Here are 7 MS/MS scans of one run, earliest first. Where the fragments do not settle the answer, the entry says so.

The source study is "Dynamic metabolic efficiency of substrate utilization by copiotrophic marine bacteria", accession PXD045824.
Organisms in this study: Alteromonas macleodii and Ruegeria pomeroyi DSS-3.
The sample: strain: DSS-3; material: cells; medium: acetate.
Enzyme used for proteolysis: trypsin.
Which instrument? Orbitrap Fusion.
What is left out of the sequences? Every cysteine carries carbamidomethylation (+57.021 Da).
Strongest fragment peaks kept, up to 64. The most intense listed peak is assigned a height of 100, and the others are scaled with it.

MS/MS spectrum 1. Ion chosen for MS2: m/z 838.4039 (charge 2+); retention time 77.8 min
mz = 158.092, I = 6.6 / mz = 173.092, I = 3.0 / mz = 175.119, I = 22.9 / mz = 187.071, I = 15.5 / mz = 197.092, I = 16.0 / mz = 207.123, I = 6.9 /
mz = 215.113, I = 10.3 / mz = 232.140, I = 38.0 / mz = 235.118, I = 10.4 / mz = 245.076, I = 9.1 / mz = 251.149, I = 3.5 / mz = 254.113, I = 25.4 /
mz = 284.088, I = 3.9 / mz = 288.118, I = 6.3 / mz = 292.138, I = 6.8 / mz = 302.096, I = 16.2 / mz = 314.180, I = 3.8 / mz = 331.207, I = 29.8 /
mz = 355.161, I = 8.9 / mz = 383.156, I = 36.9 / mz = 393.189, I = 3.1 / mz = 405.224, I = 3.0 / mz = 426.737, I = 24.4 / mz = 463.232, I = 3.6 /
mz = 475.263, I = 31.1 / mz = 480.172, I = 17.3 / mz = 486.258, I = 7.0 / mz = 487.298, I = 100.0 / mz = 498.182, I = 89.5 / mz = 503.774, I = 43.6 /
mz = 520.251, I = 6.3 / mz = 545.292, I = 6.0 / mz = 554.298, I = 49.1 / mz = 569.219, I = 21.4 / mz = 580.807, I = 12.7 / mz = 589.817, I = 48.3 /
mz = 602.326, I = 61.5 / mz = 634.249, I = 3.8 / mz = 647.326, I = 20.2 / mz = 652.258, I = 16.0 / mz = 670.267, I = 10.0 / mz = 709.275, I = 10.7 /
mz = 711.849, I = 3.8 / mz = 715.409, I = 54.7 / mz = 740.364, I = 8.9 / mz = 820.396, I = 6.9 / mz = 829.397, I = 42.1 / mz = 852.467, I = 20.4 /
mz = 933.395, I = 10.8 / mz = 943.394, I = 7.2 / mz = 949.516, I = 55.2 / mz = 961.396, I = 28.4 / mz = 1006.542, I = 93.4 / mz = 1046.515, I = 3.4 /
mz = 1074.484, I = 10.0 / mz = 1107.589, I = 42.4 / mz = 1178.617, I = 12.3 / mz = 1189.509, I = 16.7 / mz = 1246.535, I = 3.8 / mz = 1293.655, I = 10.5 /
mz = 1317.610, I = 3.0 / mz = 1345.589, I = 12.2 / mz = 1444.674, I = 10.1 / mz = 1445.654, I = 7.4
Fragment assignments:
158.092: y1-NH3
173.092: int(AT)
175.119: y1
187.071: int(GE)
197.092: b2
207.123: int(PH-CO)
215.113: y2-NH3
232.140: y2
235.118: int(PH)
245.076: int(ED)
251.149: int(HL)
254.113: b3
284.088: int(N(-17.03)GE)
288.118: int(DAT)
292.138: int(GPH)
302.096: int(GED)
314.180: y3-NH3
331.207: y3
355.161: a4
383.156: b4
393.189: int(TGPH)
405.224: int(GPHL)
426.737: y8²⁺
463.232: int(PHLD)
475.263: y9²⁺
480.172: b5-H2O
487.298: y5
498.182: b5
503.774: y10²⁺
520.251: int(PHLDG)
545.292: y11-H2O²⁺
554.298: y11²⁺
569.219: b6
580.807: y12-H2O²⁺
589.817: y12²⁺
602.326: y6
647.326: y13²⁺
652.258: b7-H2O
670.267: b7
709.275: b8-H2O
711.849: y14²⁺
715.409: y7
740.364: y15²⁺
829.397: parent-H2O²⁺
852.467: y8
943.394: b10-H2O
949.516: y9
961.396: b10
1006.542: y10
1074.484: b11
1107.589: y11
1178.617: y12
1189.509: b12
1246.535: b13
1293.655: y13
1317.610: a14
1345.589: b14
1444.674: b15
Rank 1: VN(-17.03)GEDATGPHLDGVVGR [75%]

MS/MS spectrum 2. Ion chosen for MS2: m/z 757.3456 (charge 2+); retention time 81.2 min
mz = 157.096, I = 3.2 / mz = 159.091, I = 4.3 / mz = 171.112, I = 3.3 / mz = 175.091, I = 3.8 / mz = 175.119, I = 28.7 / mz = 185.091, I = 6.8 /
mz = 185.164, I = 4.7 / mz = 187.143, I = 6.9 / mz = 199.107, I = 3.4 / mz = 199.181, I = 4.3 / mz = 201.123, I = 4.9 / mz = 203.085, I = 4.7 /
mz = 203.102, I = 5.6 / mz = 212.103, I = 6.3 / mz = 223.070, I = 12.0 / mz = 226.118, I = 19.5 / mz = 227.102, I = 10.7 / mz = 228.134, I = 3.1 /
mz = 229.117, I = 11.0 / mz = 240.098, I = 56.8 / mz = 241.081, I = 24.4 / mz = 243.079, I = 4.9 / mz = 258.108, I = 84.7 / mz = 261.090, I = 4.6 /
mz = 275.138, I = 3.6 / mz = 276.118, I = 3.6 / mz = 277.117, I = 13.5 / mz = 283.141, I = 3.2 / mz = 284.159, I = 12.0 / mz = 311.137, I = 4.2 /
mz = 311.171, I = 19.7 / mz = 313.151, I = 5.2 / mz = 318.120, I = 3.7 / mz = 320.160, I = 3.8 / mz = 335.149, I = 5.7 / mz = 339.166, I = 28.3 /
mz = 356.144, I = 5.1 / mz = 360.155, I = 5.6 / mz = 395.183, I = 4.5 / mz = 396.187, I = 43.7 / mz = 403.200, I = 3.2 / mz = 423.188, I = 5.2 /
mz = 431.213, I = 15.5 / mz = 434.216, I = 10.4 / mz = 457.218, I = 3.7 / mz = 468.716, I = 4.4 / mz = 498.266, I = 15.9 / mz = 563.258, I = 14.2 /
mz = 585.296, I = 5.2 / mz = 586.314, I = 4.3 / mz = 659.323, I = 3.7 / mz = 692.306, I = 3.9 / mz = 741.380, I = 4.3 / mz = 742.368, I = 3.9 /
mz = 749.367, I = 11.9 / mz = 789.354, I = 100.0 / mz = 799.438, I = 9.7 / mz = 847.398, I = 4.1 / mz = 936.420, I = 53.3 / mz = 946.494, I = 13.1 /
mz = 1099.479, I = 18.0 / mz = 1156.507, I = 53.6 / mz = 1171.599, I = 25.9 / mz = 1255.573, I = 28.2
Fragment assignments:
157.096: int(VG)
175.119: y1
199.107: int(PE-CO)
201.123: int(EV-CO)
227.102: int(PE)
228.134: int(QV)
229.117: int(EV)
240.098: b2-H2O
241.081: b2-NH3
258.108: b2
311.137: int(YF)
318.120: y2-NH3
320.160: int(VGY)
335.149: y2
339.166: b3-H2O
356.144: int(PEE)
395.183: y6²⁺
396.187: b4-H2O
434.216: y3
468.716: y7²⁺
563.258: y4
692.306: y5
789.354: y6
936.420: y7
1099.479: y8
1156.507: y9
1255.573: y10
Rank 1: EQVGYFPEEVCR via the M+1 peak [99%]

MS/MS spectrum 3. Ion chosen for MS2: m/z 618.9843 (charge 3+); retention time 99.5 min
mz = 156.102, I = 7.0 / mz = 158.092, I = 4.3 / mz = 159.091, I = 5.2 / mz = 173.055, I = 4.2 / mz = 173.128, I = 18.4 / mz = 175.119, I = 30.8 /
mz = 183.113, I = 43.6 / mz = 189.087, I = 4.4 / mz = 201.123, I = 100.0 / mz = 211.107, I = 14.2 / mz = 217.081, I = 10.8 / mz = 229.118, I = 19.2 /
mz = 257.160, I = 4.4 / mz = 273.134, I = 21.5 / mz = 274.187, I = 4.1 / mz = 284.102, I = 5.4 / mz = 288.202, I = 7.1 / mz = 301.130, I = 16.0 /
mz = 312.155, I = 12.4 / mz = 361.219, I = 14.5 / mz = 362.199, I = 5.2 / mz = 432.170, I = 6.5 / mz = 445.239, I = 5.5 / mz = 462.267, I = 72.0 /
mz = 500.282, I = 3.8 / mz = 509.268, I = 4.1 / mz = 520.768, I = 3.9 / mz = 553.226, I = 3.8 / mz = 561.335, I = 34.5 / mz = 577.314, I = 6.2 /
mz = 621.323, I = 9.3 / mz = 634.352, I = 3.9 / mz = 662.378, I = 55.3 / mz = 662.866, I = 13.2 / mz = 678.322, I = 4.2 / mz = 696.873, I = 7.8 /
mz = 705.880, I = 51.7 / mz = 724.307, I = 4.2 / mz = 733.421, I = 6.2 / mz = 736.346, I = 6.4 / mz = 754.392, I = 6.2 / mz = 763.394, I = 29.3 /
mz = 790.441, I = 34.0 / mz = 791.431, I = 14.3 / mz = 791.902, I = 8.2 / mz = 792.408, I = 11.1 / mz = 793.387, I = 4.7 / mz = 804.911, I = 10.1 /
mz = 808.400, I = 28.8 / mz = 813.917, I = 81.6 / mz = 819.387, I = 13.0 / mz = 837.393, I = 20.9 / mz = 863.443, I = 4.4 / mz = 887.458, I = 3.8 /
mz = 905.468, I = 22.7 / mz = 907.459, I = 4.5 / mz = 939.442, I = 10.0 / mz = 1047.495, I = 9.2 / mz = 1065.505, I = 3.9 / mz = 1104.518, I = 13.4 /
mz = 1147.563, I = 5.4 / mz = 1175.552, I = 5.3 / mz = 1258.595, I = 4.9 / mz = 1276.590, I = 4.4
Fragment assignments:
158.092: y1-NH3
175.119: y1
189.087: int(TS)
201.123: a2
211.107: b2-H2O
217.081: int(TD)
229.118: b2
257.160: y2-NH3
274.187: y2
312.155: b3-H2O
361.219: y3
445.239: y4-NH3
462.267: y4
509.268: y15³⁺
520.768: y10²⁺
561.335: y5
577.314: y11²⁺
662.378: y6
696.873: y14-H2O²⁺
705.880: y14²⁺
733.421: y7
754.392: y15-H2O²⁺
763.394: y15²⁺
790.441: y8
804.911: y16-H2O²⁺
813.917: y16²⁺
1047.495: b10-H2O
1065.505: b10
1104.518: b11-H2O
1175.552: b12-H2O
1276.590: b13-H2O
Rank 1: EVTDSGLLLDGATVTSVR + a sodium ion in place of a proton (+21.982 Da) (site open) [90%]

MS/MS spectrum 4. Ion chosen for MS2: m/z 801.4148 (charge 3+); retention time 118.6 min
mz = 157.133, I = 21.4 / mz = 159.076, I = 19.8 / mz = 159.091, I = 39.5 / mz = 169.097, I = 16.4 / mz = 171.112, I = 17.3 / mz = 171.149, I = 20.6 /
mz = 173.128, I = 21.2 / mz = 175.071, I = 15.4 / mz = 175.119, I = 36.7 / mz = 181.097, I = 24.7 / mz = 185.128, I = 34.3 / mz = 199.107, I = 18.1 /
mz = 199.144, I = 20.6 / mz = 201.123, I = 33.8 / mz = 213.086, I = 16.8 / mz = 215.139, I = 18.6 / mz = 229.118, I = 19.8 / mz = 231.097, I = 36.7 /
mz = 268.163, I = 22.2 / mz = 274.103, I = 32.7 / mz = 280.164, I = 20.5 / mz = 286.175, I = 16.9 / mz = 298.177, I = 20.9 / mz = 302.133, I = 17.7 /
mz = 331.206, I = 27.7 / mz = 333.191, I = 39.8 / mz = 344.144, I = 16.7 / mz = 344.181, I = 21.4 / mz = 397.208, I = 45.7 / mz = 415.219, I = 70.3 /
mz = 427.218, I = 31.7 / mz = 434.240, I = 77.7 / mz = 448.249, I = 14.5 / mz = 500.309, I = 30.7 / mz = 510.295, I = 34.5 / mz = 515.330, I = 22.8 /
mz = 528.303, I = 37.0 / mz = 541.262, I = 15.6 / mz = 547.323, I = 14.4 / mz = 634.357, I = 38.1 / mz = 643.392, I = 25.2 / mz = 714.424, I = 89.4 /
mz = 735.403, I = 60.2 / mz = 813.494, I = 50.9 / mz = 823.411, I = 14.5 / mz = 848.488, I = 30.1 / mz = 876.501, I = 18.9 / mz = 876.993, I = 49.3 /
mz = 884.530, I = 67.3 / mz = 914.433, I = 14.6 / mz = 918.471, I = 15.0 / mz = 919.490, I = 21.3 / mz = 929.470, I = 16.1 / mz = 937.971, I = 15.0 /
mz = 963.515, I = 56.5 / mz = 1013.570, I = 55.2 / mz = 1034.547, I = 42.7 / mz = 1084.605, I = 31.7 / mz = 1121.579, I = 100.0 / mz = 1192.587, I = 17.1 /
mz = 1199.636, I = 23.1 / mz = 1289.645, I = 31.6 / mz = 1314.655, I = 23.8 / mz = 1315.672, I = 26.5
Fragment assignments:
157.133: a2
159.076: int(SA)
159.091: imm. W
171.112: int(PT-CO)
173.128: int(TV-CO)
181.097: int(PT-H2O)
185.128: b2
199.107: int(PT)
201.123: int(TV)
213.086: int(TE-H2O)
215.139: int(LT)
229.118: int(VE)
231.097: int(TE)
268.163: b3-H2O
274.103: int(SAD)
280.164: int(PTV-H2O)
286.175: b3
298.177: int(PTV)
302.133: int(ATE)
333.191: y2
344.181: int(TEI)
397.208: b4-H2O
415.219: b4
427.218: int(PTVE)
434.240: y3
500.309: a5
510.295: b5-H2O
528.303: b5
541.262: int(PTVEN)
547.323: y4
634.357: y5
735.403: y6
848.488: y7
929.470: y18-NH3²⁺
937.971: y18²⁺
963.515: y8
1034.547: y9
1121.579: y10
Rank 1: LATEIPTVENGGVSADLTSITWK [99%]
Cleavage: one end was not made by the enzyme

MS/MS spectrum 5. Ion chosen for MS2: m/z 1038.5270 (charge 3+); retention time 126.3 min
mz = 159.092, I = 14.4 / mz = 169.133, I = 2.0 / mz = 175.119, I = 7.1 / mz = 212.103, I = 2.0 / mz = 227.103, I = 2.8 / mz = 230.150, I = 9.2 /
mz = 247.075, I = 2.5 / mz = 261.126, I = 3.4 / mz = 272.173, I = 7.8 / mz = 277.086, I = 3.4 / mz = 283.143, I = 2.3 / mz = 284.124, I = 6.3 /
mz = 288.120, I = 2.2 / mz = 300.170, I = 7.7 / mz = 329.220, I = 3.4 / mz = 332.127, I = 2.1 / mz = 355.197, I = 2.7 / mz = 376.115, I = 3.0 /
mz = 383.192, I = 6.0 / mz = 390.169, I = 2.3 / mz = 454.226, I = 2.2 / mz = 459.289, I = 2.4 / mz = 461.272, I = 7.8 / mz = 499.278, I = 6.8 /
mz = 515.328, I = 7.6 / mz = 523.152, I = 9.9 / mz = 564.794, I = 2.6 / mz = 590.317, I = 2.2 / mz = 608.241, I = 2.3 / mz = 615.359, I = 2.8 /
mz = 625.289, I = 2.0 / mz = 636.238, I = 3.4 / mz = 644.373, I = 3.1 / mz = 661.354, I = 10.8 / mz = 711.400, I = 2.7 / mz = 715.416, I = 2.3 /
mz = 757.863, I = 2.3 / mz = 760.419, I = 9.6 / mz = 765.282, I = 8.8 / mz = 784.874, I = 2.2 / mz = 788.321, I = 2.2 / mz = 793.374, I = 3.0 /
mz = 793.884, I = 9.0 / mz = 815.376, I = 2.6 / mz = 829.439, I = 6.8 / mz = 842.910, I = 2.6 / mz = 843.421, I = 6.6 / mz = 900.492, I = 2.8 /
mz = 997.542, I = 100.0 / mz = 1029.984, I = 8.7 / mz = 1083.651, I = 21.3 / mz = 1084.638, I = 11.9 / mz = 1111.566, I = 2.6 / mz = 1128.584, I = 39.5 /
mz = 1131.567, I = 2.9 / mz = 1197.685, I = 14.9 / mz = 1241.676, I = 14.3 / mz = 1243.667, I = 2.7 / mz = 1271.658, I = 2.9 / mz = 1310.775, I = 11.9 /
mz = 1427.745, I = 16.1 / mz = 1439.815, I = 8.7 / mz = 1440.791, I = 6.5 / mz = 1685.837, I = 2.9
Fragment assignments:
159.092: imm. W
175.119: y1
227.103: int(PE)
230.150: b2
272.173: int(WL-CO)
284.124: int(PEG)
288.120: int(TGE)
300.170: int(WL)
329.220: b3
332.127: int(AME)
383.192: int(VPEG)
454.226: int(PEGVA)
499.278: y9²⁺
515.328: y4
564.794: y10²⁺
644.373: y5
711.400: b7
715.416: y6
757.863: b15²⁺
784.874: b16-NH3²⁺
793.374: b16²⁺
829.439: y7
842.910: b17²⁺
900.492: y8
997.542: y9
1111.566: y10-NH3
1128.584: y10
1241.676: y11
1427.745: y12
Rank 1: TKVPEGVATGENAMEAVWLMPANAEVQLR via the M+2 peak [99%]

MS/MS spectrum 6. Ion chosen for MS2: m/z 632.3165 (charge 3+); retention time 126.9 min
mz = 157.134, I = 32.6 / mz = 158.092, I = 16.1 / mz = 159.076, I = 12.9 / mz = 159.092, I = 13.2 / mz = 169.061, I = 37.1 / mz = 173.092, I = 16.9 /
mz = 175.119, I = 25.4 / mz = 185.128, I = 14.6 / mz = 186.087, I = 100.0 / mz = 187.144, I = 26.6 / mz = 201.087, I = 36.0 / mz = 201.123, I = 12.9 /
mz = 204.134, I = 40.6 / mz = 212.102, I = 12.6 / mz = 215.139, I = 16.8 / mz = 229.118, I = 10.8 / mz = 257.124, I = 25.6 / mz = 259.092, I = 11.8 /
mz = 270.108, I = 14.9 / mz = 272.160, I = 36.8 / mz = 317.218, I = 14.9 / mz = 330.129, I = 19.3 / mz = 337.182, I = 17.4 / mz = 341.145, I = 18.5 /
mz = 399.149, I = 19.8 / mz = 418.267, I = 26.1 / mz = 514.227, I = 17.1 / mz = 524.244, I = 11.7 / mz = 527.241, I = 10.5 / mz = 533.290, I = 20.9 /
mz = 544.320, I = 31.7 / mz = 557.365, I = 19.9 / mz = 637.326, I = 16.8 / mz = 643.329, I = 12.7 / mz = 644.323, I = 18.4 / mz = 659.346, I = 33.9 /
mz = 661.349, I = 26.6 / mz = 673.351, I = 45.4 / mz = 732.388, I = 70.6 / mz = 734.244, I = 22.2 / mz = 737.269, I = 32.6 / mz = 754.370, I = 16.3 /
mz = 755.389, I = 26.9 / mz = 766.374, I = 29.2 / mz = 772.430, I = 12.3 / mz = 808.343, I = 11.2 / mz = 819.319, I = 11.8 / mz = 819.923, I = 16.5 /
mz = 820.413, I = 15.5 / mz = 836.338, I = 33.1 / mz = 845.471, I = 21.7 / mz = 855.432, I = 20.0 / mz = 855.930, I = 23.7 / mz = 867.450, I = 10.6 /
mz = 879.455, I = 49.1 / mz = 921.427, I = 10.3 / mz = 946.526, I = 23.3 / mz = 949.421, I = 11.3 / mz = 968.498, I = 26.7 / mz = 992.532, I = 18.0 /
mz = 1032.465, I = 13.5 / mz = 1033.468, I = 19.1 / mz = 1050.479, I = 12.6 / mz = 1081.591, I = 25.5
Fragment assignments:
157.134: int(LA-CO)
158.092: a2
169.061: b2-NH3
173.092: int(AE-CO)
185.128: int(LA)
186.087: b2
187.144: int(LT-CO)
201.087: int(AE)
201.123: y4-NH3²⁺
204.134: y2
215.139: int(LT)
257.124: b3
272.160: int(TLG)
317.218: y3
330.129: int(EAE)
418.267: y4
533.290: y5
644.323: y6-NH3
661.349: y6
732.388: y7
737.269: b7
755.389: y14²⁺
808.343: a8
819.319: b8-NH3
836.338: b8
845.471: y8
855.432: y16²⁺
855.930: y16²⁺ iso1
921.427: a9
946.526: y9
949.421: b9
1032.465: b10-H2O
1050.479: b10
Rank 1: ANAEAEEVLTLAQDTLGK with a sodium ion in place of a proton (+21.982 Da) (unlocalised) [90%]

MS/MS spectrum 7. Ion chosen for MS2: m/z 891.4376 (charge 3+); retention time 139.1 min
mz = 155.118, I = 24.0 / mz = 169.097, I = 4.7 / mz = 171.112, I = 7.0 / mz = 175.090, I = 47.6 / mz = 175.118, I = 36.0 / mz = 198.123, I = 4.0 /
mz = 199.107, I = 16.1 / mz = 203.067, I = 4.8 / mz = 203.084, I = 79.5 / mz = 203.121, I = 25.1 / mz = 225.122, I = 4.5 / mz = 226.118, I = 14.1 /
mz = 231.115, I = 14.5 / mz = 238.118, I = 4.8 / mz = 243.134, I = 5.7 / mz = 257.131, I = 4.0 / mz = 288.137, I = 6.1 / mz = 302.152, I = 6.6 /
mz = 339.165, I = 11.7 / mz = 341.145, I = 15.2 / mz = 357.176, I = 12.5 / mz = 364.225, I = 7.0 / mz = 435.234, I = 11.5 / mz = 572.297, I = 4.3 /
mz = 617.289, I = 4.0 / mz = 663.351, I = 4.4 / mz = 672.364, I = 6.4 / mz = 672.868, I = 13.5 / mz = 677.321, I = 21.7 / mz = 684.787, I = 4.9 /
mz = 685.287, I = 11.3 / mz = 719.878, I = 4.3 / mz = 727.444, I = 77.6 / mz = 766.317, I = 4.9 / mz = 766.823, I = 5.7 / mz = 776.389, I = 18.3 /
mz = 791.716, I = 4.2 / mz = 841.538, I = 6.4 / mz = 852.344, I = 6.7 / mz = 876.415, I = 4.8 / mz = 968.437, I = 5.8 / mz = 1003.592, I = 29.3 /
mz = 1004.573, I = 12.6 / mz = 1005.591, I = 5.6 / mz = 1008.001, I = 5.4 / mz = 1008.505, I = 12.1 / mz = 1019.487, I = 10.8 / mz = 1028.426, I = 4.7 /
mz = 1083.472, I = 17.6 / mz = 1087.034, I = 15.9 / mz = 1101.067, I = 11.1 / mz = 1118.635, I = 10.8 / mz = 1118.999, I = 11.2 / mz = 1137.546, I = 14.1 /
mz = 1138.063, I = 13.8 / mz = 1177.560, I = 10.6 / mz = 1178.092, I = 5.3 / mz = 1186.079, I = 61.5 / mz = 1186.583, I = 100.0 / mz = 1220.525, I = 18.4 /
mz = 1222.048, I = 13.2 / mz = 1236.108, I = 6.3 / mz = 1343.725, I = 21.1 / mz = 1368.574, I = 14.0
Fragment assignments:
171.112: int(PT-CO)
175.090: a2
175.118: y1
198.123: int(PQ-CO)
199.107: int(PT)
203.084: b2
203.121: int(MV-CO)
225.122: int(EL-H2O)
226.118: int(PQ)
231.115: int(MV)
243.134: int(EL)
302.152: b3
341.145: int(PQD)
357.176: int(PTGT)
364.225: y6²⁺
617.289: int(PQDYL)
672.364: y11²⁺
727.444: y6
1003.592: y8
1008.001: y16²⁺
1008.505: y16²⁺ iso1
1087.034: y18²⁺
1137.546: y19²⁺
1177.560: y20-NH3²⁺
1186.079: y20²⁺
1186.583: y20²⁺ iso1
1343.725: y11
Rank 1: AMVPTGTFEELMPQDYLPTQLLR plus a sodium ion in place of a proton (+21.982 Da), site not determined [40%]